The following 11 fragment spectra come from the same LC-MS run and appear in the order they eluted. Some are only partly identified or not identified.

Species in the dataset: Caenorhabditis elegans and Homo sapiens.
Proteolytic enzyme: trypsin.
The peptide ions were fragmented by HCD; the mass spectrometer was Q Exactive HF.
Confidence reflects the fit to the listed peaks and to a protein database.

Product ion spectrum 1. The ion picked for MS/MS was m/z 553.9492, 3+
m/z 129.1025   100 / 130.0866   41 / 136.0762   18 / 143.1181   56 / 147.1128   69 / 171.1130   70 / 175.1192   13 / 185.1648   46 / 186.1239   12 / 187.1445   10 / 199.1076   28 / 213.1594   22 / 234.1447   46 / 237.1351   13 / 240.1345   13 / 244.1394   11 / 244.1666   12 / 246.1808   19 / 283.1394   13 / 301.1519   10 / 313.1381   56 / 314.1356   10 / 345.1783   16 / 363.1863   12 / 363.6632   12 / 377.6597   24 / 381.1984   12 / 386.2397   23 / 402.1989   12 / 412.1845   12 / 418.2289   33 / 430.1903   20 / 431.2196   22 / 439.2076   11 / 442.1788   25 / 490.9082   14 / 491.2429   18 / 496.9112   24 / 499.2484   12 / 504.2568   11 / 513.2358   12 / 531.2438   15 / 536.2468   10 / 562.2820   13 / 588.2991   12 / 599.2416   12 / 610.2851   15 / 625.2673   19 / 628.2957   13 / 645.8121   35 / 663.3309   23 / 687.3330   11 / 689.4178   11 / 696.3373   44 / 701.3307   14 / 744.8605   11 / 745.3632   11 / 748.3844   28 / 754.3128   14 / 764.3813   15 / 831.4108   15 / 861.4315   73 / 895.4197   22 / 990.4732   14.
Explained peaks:
| m/z | ion |
|---|---|
| 129.10 | y1-H2O+ |
| 130.09 | y1-NH3+ |
| 143.12 | a2+ |
| 147.11 | y1+ |
| 171.11 | b2+ |
| 186.12 | internal-GK |
| 199.11 | internal-PT |
| 234.14 | y2+ |
| 301.15 | internal-N[+0.9840]GK |
| 314.14 | internal-PTN[+0.9840] |
| 345.18 | y3-H2O+ |
| 363.19 | y3+ |
| 402.20 | internal-TN[+0.9840]GK |
| 430.19 | internal-N[+0.9840]GKE |
| 431.22 | y8++ |
| 491.24 | y4+ |
| 496.91 | y14+++ |
| 499.25 | internal-PTN[+0.9840]GK |
| 562.28 | y5+ |
| 588.30 | y11++ |
| 628.30 | internal-PTN[+0.9840]GKE |
| 645.81 | y12++ |
| 663.33 | y6+ |
| 687.33 | y13-H2O++ |
| 696.34 | y13++ |
| 744.86 | y14++ |
| 745.36 | y14++ isotope |
| 764.38 | y7+ |
| 861.43 | y8+ |
| 990.47 | y9+ |
Interpretation: VAPTN[+0.9840]GKEPTTAQESK as its M+1 isotope
Match confidence: 90%
Cleavages seen: 13 of 15
Precursor neutral mass: 1658.826 Da (M+1 peak)

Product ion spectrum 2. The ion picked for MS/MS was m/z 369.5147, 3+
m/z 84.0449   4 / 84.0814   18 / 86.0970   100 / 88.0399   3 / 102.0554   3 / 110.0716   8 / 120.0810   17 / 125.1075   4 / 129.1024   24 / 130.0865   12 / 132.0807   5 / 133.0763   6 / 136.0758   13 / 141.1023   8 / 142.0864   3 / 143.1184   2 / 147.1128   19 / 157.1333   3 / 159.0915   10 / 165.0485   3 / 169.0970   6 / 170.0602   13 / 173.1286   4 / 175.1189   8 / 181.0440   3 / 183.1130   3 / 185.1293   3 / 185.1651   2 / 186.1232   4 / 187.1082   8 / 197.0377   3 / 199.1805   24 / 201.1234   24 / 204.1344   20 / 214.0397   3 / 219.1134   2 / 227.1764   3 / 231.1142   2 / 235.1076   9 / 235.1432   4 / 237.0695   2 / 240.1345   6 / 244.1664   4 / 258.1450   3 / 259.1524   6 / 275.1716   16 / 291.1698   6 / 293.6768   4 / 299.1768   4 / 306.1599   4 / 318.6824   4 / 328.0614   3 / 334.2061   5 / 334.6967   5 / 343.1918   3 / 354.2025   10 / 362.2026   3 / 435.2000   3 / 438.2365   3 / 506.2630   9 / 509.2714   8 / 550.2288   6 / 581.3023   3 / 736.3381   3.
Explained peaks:
| m/z | ion |
|---|---|
| 84.04 | imm E-H2O |
| 86.10 | imm L/I |
| 88.04 | imm D |
| 102.06 | imm E |
| 159.09 | imm W |
| 175.12 | y1+ |
| 306.16 | y2+ |
| 435.20 | y3+ |
| 550.23 | y4+ |
| 736.34 | y5+ |
Interpretation: WLAK[+58.0055]DEMR
Match confidence: 65%
Precursor neutral mass: 1105.522 Da

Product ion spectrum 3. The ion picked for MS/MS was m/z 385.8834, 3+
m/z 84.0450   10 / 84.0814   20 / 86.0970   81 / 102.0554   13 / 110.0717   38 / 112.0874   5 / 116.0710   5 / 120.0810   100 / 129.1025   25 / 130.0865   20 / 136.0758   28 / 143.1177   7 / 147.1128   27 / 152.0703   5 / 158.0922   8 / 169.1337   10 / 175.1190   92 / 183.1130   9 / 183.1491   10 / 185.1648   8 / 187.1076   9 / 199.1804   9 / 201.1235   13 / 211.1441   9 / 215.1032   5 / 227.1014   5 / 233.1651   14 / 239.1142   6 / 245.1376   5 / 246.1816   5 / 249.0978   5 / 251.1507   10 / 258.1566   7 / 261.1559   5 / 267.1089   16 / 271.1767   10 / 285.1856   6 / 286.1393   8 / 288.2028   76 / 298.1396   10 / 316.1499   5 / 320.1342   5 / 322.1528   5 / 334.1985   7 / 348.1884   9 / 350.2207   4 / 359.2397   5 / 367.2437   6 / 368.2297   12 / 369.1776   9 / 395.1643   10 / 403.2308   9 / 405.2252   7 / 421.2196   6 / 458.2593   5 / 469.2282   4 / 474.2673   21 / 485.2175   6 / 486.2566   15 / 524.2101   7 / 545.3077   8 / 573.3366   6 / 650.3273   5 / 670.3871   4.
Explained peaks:
| m/z | ion |
|---|---|
| 84.05 | imm E-H2O |
| 86.10 | imm L/I |
| 102.06 | a1+ |
| 112.09 | imm R-NH3 |
| 158.09 | y1-NH3+ |
| 175.12 | y1+ |
| 271.18 | y2-NH3+ |
| 286.14 | internal-VAD |
| 288.20 | y2+ |
| 298.14 | b2-H2O+ |
| 316.15 | b2+ |
| 369.18 | b3-H2O+ |
| 403.23 | y3+ |
| 458.26 | a4+ |
| 469.23 | b4-NH3+ |
| 474.27 | y4+ |
| 486.26 | b4+ |
| 573.34 | y5+ |
| 670.39 | y6+ |
Interpretation: EK[+58.0055]AVPVADLR
Match confidence: 75%
Precursor neutral mass: 1154.628 Da

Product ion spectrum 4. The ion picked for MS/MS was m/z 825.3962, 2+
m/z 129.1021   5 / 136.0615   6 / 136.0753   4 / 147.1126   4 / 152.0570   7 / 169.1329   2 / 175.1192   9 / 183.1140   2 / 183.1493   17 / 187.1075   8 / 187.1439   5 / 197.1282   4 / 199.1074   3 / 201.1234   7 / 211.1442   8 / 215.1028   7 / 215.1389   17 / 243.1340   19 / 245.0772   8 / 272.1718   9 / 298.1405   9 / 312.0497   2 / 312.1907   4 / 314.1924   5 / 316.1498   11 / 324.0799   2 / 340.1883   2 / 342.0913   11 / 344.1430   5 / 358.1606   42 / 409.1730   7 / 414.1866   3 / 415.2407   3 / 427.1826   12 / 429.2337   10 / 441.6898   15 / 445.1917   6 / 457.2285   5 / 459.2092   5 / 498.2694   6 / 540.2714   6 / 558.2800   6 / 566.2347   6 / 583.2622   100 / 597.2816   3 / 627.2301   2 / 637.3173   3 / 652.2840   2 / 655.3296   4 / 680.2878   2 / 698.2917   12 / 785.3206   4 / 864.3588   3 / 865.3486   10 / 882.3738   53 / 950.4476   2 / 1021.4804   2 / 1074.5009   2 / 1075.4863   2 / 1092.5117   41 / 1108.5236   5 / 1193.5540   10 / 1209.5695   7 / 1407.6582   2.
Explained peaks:
| m/z | ion |
|---|---|
| 175.12 | y1+ |
| 183.11 | internal-VT-H2O |
| 183.15 | internal-PI-CO |
| 187.11 | internal-DV-CO |
| 199.11 | internal-TP |
| 201.12 | internal-VT |
| 211.14 | internal-PI |
| 215.10 | internal-DV |
| 215.14 | a2+ |
| 243.13 | b2+ |
| 245.08 | internal-ED |
| 298.14 | internal-DVT-H2O |
| 312.19 | internal-TPI |
| 314.19 | y2-NH3+ |
| 316.15 | internal-DVT |
| 344.14 | internal-EDV |
| 358.16 | b3+ |
| 415.24 | y3-NH3+ |
| 429.23 | a4+ |
| 441.69 | y7++ |
| 445.19 | internal-EDVT |
| 457.23 | b4+ |
| 540.27 | b5-H2O+ |
| 558.28 | b5+ |
| 566.23 | y4-NH3+ |
| 583.26 | y4+ |
| 597.28 | y10++ |
| 637.32 | b6-H2O+ |
| 655.33 | b6+ |
| 698.29 | y5+ |
| 785.32 | y6+ |
| 864.36 | y7-H2O+ |
| 865.35 | y7-NH3+ |
| 882.37 | y7+ |
| 1074.50 | y9-H2O+ |
| 1075.49 | y9-NH3+ |
| 1092.51 | y9+ |
| 1193.55 | y10+ |
| 1407.66 | y12+ |
Interpretation: IEDVTPIPSDC[+47.9847]TRR
Match confidence: 90%
Error: +3.1 ppm
Cleavages seen: 10 of 13
Precursor neutral mass: 1648.778 Da

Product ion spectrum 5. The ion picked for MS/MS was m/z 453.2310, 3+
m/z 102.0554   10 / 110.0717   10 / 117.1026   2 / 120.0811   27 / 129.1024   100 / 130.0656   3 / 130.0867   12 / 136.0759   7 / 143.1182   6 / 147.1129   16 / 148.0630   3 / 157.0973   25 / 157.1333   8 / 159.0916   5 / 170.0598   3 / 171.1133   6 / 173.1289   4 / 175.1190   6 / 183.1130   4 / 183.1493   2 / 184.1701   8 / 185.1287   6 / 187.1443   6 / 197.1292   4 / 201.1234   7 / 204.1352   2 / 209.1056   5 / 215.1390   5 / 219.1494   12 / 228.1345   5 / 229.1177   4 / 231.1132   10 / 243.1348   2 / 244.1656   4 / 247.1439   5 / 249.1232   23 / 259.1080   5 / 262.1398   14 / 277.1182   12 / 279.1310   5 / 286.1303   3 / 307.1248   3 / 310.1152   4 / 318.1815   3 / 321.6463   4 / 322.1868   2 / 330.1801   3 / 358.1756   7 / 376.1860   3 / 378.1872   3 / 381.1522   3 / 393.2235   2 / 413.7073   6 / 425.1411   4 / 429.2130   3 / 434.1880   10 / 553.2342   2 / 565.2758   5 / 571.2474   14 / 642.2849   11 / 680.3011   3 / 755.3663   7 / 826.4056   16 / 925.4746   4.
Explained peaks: none
Interpretation: not identified
Precursor neutral mass: 1356.671 Da

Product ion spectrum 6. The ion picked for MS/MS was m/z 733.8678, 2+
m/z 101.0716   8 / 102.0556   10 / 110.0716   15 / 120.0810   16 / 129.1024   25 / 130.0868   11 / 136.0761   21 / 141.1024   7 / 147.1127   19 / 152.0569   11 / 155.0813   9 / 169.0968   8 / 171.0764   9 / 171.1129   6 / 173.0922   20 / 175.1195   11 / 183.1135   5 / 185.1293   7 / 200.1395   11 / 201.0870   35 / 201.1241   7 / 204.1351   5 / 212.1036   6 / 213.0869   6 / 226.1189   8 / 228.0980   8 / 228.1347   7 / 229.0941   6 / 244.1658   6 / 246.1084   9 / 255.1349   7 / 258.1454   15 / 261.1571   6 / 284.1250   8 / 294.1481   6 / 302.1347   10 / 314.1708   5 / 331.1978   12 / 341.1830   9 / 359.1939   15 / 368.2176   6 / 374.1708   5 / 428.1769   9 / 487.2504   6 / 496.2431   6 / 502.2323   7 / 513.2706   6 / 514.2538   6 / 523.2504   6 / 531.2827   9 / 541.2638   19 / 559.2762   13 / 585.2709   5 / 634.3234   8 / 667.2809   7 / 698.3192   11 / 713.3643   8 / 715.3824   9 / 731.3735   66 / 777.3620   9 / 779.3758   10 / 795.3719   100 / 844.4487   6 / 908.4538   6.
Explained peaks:
| m/z | ion |
|---|---|
| 101.07 | imm Q |
| 102.06 | imm E |
| 129.10 | y1-H2O+ |
| 130.09 | y1-NH3+ |
| 136.08 | imm Y |
| 147.11 | y1+ |
| 173.09 | a2+ |
| 201.09 | b2+ |
| 228.10 | internal-TSG-H2O |
| 246.11 | internal-TSG |
| 258.15 | internal-SGL |
| 284.13 | b3-H2O+ |
| 294.15 | y2+ |
| 302.13 | b3+ |
| 359.19 | internal-TSGL |
| 374.17 | internal-PP[+15.9949]Y |
| 428.18 | b5-H2O+ |
| 502.23 | internal-PP[+15.9949]YQ |
| 541.26 | b6-H2O+ |
| 559.28 | b6+ |
| 585.27 | y4+ |
| 634.32 | y5-CH4SO+ |
| 698.32 | y5+ |
| 731.37 | y6-CH4SO+ |
| 795.37 | y6+ |
| 908.45 | y7+ |
Interpretation: AETSGLIPP[+15.9949]YQM[+15.9949]K
Match confidence: 70%
Precursor neutral mass: 1465.721 Da

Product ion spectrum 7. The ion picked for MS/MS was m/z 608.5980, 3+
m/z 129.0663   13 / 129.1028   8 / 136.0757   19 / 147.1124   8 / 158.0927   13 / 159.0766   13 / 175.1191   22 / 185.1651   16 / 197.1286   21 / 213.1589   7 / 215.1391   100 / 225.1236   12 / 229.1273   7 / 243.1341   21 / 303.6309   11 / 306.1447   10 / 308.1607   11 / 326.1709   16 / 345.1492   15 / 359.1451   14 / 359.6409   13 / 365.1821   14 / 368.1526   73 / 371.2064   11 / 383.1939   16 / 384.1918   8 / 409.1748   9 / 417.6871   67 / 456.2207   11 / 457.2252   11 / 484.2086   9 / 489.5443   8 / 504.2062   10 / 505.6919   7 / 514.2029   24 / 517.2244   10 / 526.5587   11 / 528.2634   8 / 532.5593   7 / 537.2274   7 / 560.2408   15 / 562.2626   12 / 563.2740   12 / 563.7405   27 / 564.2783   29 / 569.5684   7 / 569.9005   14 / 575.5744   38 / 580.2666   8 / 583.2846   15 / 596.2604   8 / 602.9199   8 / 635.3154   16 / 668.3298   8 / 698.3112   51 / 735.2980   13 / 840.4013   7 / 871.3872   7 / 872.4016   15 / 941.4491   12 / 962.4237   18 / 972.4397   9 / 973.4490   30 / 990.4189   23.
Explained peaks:
| m/z | ion |
|---|---|
| 136.08 | imm Y |
| 371.21 | b3+ |
| 575.57 | y14+++ |
| 583.28 | b5+ |
| 602.92 | p-NH3+++ |
| 698.31 | b6+ |
Interpretation: VDRPDDYEPPVQQEV + a calcium ion in place of two protons (+37.947 Da) (site open)
Match confidence: 35%
Precursor neutral mass: 1822.772 Da

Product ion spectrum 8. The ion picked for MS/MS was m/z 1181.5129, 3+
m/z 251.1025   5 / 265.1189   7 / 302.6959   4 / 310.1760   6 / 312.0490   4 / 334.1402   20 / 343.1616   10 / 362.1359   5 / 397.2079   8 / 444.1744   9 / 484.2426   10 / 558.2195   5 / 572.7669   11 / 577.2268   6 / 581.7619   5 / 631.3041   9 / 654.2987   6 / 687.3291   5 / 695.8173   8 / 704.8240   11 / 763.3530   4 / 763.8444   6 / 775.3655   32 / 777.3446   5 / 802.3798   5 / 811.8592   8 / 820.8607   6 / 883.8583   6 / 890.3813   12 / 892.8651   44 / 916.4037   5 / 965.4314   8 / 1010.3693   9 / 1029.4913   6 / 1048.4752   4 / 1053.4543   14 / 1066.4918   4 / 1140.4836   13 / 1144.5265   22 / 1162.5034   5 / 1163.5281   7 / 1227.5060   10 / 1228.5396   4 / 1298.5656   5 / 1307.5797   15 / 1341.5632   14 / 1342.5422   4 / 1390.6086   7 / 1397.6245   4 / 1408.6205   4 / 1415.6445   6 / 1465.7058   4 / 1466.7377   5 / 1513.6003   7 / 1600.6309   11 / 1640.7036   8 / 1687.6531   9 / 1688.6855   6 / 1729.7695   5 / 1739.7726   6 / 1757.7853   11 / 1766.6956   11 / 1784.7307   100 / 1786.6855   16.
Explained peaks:
| m/z | ion |
|---|---|
| 251.10 | internal-SY |
| 265.12 | internal-YT |
| 310.18 | y2+ |
| 343.16 | b3+ |
| 397.21 | y3+ |
| 444.17 | internal-PSSGD |
| 484.24 | y4+ |
| 572.77 | b10++ |
| 577.23 | internal-PNSYD |
| 631.30 | y5+ |
| 654.30 | b11++ |
| 695.82 | b12-H2O++ |
| 704.82 | b12++ |
| 775.37 | y7+ |
| 777.34 | b13-H2O++ |
| 820.86 | b14-H2O++ |
| 883.86 | y17-H2O++ |
| 890.38 | y8+ |
| 892.87 | y17++ |
| 1029.49 | b9+ |
| 1053.45 | y9+ |
| 1140.48 | y10+ |
| 1144.53 | b10+ |
| 1227.51 | y11+ |
| 1307.58 | b11+ |
| 1341.56 | y12+ |
| 1390.61 | b12-H2O+ |
| 1408.62 | b12+ |
| 1513.60 | y14+ |
| 1600.63 | y15+ |
| 1640.70 | b14-H2O+ |
| 1687.65 | y16+ |
| 1739.77 | b15-H2O+ |
| 1757.79 | b15+ |
| 1766.70 | y17-H2O+ |
| 1784.73 | y17+ |
Interpretation: VENPKPNSYDYTYSVPSSGDNSSYDGSFSSYK as its M+1 isotope
Match confidence: 99%
Cleavages seen: 19 of 31
Precursor neutral mass: 3541.517 Da (M+1 peak)

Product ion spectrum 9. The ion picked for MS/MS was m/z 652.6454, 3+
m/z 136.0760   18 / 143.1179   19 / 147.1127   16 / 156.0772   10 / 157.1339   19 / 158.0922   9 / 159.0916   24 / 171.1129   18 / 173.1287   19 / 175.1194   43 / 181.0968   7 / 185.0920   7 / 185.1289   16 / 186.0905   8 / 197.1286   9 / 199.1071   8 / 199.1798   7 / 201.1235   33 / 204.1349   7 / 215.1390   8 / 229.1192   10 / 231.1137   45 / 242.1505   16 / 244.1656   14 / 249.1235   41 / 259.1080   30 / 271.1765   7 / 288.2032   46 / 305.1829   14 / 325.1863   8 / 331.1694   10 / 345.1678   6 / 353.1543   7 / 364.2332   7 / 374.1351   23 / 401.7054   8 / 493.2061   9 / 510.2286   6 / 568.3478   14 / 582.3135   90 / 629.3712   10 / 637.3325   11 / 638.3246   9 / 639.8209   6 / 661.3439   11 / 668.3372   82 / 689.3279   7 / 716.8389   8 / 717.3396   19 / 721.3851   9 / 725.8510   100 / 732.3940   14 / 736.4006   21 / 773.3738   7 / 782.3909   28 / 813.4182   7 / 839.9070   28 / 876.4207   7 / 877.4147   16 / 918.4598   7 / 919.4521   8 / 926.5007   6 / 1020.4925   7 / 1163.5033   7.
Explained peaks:
| m/z | ion |
|---|---|
| 136.08 | imm Y |
| 158.09 | y1-NH3+ |
| 175.12 | y1+ |
| 201.12 | internal-DL-CO |
| 229.12 | internal-DL |
| 242.15 | internal-IQ |
| 249.12 | a2+ |
| 259.11 | b2-H2O+ |
| 271.18 | y2-NH3+ |
| 288.20 | y2+ |
| 374.14 | b3-H2O+ |
| 582.31 | y9++ |
| 639.82 | y10++ |
| 668.34 | y11++ |
| 716.84 | y12-H2O++ |
| 717.34 | y12-NH3++ |
| 725.85 | y12++ |
| 782.39 | y13++ |
| 813.42 | y6-NH3+ |
| 839.91 | y14++ |
| 926.50 | y7-NH3+ |
Interpretation: EFDLN[+0.9840]GDGYIQREELR as its M+1 isotope
Match confidence: 90%
Cleavages seen: 8 of 15
Precursor neutral mass: 1954.914 Da (M+1 peak)

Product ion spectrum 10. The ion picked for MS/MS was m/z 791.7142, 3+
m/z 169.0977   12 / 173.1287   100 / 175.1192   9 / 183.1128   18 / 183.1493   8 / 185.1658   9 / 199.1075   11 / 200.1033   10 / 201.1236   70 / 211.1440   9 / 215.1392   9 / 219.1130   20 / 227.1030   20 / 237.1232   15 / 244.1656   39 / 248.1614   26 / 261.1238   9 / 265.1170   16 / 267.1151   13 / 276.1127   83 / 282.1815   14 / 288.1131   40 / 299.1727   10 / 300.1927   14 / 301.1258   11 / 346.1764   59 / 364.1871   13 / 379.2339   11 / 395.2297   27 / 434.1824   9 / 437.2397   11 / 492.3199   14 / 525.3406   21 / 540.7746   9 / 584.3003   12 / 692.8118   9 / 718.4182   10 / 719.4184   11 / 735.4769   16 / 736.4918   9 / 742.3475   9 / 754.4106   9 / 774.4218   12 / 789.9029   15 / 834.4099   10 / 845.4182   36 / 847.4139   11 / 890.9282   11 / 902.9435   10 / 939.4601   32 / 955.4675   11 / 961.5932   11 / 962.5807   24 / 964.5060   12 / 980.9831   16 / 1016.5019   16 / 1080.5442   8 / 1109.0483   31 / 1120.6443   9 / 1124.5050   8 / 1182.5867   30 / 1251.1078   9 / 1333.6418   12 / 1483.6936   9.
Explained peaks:
| m/z | ion |
|---|---|
| 173.13 | a2+ |
| 183.11 | b2-H2O+ |
| 201.12 | b2+ |
| 248.16 | y2+ |
| 346.18 | b3-H2O+ |
| 364.19 | b3+ |
| 395.23 | y3+ |
| 540.77 | y8++ |
| 754.41 | y6+ |
| 789.90 | y13++ |
| 847.41 | y14++ |
| 890.93 | y15++ |
| 939.46 | y16++ |
| 1080.54 | y8+ |
Interpretation: VTYMPSN[+0.9840]GIDGRYYPYVFTK as its M+1 isotope
Match confidence: 75%
Precursor neutral mass: 2372.121 Da (M+1 peak)

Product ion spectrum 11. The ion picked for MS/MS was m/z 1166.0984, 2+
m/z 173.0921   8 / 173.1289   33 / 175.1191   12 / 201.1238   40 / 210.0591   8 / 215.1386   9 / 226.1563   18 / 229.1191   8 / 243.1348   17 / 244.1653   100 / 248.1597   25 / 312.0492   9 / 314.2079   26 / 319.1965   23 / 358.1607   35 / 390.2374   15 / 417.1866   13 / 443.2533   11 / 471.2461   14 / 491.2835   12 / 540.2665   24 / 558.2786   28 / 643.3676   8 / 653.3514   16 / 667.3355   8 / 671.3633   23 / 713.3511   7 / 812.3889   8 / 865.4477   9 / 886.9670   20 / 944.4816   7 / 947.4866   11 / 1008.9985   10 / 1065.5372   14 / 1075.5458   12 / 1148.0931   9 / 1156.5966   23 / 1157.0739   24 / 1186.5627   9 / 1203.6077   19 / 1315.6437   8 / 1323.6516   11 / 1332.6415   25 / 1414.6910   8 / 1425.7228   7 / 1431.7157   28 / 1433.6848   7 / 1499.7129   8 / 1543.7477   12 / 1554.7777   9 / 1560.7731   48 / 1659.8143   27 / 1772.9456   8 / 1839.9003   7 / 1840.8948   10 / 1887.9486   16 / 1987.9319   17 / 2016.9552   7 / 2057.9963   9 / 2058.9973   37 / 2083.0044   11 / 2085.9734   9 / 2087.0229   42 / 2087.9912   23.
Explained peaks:
| m/z | ion |
|---|---|
| 173.09 | internal-TA |
| 173.13 | a2+ |
| 201.12 | b2+ |
| 215.14 | internal-LE-CO |
| 229.12 | internal-DL |
| 243.13 | internal-LE |
| 248.16 | y2+ |
| 314.21 | b3+ |
| 319.20 | y3+ |
| 358.16 | internal-LED |
| 390.24 | y4+ |
| 443.25 | b4+ |
| 471.25 | internal-ILED |
| 491.28 | y5+ |
| 540.27 | b5-H2O+ |
| 558.28 | b5+ |
| 643.37 | a6+ |
| 653.35 | b6-H2O+ |
| 671.36 | b6+ |
| 886.97 | y16++ |
| 944.48 | y17++ |
| 947.49 | y9+ |
| 1009.00 | y18++ |
| 1065.54 | y19++ |
| 1075.55 | y10+ |
| 1156.60 | p-H2O++ |
| 1157.07 | p-NH3++ |
| 1186.56 | y11-NH3+ |
| 1203.61 | y11+ |
| 1315.64 | y12-NH3+ |
| 1332.64 | y12+ |
| 1414.69 | y13-NH3+ |
| 1431.72 | y13+ |
| 1543.75 | y14-NH3+ |
| 1560.77 | y14+ |
| 1659.81 | y15+ |
| 1772.95 | y16+ |
| 1839.90 | b16+ |
| 1840.89 | b16+ isotope |
| 1887.95 | y17+ |
| 2016.96 | y18+ |
| 2083.00 | b19+ |
Interpretation: SILEDLVEVEQQRGNETAATK as its M+1 isotope
Match confidence: 99%
Cleavages seen: 15 of 20
Precursor neutral mass: 2330.182 Da (M+1 peak)